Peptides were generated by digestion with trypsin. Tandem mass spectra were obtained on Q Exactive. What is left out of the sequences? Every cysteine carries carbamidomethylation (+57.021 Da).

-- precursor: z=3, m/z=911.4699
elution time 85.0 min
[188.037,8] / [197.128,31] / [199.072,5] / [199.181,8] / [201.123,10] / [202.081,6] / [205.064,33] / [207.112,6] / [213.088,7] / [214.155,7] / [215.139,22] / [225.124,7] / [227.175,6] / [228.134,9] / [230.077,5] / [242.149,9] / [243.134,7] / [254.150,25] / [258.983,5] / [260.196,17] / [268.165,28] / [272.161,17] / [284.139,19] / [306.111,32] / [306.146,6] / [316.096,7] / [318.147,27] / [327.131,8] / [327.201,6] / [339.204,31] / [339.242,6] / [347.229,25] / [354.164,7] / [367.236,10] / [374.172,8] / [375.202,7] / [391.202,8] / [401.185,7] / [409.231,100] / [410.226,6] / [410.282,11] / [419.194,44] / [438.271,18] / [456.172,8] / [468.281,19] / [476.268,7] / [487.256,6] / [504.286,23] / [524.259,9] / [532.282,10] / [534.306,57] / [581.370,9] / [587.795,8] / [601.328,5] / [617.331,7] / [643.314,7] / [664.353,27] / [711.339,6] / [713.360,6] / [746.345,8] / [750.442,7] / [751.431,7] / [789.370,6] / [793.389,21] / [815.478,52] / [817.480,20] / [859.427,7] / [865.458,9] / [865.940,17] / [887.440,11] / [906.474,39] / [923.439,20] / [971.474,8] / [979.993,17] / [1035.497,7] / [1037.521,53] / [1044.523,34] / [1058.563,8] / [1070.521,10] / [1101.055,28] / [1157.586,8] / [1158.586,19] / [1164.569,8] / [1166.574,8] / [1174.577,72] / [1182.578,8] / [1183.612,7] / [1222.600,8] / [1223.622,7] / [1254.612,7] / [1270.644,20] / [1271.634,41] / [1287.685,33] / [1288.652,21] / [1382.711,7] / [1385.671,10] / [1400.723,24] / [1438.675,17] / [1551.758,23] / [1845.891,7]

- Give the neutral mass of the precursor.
  Applying (m/z − 1.00728) × 3 yields 2731.388 Da.

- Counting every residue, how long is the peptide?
  Length: 24 residues.

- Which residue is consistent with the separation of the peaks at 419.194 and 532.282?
  The spacing comes out at 113.088. That corresponds to leucine or isoleucine (L/I), residue mass 113.084.

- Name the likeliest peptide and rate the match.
  ITGM[Oxidation]LLEIDNSELLHMLESTESLK 90%

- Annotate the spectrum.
  197.128: b(2)-H2O, 199.181: int. LL-CO, 201.123: int. SL, 202.081: int. NS, 205.064: int. GM[Oxidation], 215.139: b(2), 225.124: int. LE-H2O, 227.175: int. LL, 230.077: int. DN, 243.134: int. LE, 254.150: b(3)-H2O, 260.196: y(2), 272.161: b(3), 306.111: int. TGM[Oxidation], 318.147: int. GM[Oxidation]L, 347.229: y(3), 374.172: int. MLE, 391.202: a(4), 401.185: b(4)-H2O, 419.194: b(4), 468.281: b(5)-CH4SO, 476.268: y(4), 504.286: a(5), 532.282: b(5), 581.370: b(6)-CH4SO, 587.795: y(10)++, 664.353: y(6), 793.389: y(7), 865.940: y(15)++, 906.474: y(8), 923.439: y(16)++, 971.474: y(17)-NH3++, 979.993: y(17)++, 1035.497: y(18)-H2O++, 1037.521: y(9), 1044.523: y(18)++, 1101.055: y(19)++, 1157.586: y(20)++, 1174.577: y(10), 1222.600: y(21)-NH3++, 1270.644: y(11)-NH3, 1287.685: y(11), 1382.711: y(12)-H2O, 1400.723: y(12), 1845.891: y(16)